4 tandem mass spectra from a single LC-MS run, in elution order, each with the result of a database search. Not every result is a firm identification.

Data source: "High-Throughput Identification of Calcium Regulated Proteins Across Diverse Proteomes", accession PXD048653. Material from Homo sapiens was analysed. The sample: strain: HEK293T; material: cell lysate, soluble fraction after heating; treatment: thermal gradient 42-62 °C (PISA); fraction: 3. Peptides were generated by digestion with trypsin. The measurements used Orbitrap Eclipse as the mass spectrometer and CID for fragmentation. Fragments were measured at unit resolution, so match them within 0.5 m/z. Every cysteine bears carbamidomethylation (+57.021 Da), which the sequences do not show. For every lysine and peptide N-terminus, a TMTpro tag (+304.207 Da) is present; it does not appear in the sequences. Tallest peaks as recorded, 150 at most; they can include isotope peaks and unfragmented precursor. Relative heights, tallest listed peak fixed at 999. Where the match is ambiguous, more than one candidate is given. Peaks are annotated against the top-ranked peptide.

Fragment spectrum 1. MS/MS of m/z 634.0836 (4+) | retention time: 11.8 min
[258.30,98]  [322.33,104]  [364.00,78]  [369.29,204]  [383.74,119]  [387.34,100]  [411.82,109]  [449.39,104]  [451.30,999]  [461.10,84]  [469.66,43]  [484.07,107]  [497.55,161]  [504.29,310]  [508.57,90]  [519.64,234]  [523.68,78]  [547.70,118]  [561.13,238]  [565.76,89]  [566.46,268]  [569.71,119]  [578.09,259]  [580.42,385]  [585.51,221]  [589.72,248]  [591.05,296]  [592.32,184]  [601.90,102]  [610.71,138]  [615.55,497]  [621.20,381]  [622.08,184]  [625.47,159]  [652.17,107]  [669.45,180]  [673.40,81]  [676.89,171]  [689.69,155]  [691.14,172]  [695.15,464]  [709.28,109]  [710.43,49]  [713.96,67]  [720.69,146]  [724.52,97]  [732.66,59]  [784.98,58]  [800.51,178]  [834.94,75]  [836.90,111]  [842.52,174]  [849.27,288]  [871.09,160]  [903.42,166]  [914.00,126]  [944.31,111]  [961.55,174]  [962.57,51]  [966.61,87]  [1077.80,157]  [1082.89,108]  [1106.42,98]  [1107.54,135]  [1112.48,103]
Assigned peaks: nothing assigned
Likeliest peptide: not identified

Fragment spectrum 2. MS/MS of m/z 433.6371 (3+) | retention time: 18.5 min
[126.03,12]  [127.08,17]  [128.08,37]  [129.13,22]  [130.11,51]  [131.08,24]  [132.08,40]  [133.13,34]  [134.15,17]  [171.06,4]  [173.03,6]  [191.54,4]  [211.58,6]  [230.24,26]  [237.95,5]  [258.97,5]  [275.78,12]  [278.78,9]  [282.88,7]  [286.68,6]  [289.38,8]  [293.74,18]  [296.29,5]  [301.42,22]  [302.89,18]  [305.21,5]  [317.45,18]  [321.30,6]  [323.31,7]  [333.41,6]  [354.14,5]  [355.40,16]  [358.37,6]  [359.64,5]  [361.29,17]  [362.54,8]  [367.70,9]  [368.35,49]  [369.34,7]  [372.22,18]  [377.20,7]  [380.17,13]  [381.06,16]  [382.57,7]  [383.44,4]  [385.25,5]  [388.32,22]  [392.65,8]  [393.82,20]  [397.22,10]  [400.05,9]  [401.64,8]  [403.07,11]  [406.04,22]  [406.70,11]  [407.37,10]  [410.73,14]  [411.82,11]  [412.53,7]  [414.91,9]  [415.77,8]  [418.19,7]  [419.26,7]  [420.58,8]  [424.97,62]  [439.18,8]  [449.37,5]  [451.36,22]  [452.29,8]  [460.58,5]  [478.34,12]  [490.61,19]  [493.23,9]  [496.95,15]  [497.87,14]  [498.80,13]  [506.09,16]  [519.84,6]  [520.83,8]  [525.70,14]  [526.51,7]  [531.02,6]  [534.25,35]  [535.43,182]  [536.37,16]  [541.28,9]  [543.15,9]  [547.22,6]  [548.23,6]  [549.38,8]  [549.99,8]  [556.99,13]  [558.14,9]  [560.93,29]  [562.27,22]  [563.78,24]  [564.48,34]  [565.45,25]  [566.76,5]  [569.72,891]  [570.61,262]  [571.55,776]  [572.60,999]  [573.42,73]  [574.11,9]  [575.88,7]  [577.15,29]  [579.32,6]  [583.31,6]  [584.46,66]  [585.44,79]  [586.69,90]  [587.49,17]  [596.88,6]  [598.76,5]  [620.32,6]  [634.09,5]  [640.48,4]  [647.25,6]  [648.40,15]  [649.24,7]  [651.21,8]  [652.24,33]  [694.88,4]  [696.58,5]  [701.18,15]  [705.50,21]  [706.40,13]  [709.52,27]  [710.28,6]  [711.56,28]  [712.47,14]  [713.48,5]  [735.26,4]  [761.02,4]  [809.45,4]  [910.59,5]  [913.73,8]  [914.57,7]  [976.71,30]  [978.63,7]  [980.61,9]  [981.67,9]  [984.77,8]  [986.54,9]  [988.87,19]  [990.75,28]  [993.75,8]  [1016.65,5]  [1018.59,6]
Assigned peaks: nothing assigned
Likeliest peptide: no confident match

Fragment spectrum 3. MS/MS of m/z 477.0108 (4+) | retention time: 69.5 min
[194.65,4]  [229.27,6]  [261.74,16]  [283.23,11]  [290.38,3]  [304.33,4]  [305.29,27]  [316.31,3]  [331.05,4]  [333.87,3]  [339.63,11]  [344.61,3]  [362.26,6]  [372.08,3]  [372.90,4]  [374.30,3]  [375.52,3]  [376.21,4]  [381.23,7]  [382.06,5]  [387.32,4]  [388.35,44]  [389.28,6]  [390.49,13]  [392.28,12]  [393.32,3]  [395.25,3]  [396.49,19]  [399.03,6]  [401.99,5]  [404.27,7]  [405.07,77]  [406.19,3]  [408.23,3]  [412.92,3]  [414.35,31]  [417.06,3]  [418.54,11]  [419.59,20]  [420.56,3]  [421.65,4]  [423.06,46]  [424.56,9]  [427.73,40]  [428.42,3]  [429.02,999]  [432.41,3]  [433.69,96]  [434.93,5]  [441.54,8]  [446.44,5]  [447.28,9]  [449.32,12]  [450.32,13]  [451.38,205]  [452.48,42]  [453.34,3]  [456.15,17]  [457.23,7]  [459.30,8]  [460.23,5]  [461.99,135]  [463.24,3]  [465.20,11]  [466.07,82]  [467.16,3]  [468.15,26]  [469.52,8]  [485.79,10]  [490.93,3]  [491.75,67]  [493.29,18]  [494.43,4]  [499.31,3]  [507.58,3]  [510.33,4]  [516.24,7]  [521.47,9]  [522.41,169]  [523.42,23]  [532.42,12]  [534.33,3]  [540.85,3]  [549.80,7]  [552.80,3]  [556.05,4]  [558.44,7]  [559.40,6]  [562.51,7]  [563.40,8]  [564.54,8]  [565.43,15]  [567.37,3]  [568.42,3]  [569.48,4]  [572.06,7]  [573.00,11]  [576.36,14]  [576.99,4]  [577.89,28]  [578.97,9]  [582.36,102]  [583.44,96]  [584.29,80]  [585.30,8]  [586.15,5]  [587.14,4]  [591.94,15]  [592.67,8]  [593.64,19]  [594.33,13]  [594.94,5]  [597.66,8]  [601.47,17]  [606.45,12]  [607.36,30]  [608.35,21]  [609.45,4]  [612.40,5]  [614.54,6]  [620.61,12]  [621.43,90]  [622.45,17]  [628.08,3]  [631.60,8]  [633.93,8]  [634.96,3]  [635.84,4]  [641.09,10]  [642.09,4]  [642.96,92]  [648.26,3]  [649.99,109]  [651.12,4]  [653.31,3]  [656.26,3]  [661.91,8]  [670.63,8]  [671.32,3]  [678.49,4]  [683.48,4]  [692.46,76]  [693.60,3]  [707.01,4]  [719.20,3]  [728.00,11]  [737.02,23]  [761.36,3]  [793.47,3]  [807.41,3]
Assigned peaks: nothing assigned
Likeliest peptide: no confident match

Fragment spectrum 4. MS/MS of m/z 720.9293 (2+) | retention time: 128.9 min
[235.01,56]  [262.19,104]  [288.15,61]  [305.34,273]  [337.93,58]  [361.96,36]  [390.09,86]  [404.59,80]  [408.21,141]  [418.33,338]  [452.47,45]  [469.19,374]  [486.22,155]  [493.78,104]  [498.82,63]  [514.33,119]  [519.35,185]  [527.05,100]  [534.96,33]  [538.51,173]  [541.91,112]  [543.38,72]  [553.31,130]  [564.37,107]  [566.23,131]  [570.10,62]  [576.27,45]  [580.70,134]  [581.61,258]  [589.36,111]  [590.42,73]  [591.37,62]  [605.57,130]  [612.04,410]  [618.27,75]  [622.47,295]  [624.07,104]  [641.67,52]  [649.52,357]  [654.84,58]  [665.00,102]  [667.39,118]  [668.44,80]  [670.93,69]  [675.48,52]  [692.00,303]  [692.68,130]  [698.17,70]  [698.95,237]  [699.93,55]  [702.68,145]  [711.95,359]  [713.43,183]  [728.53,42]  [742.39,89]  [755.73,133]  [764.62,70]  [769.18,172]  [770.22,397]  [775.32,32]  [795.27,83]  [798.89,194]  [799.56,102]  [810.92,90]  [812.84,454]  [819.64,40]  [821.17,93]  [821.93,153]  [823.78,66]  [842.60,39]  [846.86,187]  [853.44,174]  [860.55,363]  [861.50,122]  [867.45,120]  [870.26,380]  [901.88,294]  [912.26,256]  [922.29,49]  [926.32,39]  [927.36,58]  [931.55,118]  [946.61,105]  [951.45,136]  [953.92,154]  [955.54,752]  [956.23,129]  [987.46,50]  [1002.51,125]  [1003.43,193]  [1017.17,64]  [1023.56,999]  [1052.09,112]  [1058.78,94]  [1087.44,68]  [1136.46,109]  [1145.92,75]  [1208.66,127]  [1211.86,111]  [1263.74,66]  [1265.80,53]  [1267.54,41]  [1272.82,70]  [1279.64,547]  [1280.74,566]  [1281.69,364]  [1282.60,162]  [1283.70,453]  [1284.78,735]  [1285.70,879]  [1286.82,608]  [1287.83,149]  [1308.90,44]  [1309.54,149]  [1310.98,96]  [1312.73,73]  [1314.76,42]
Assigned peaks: y2 +LR (288.15), y4 +PT (486.22), y7 +GGL (713.43), y8 +F (860.55), y9 +Y (1023.56), b1 +I (418.33), b3 +YF (728.53), b6 +GGL (955.54), a2 (553.31), prec-H2O++ (711.95), y8 M+1 (861.50)
Likeliest peptide: IYFGGLPTLR, possible, 50%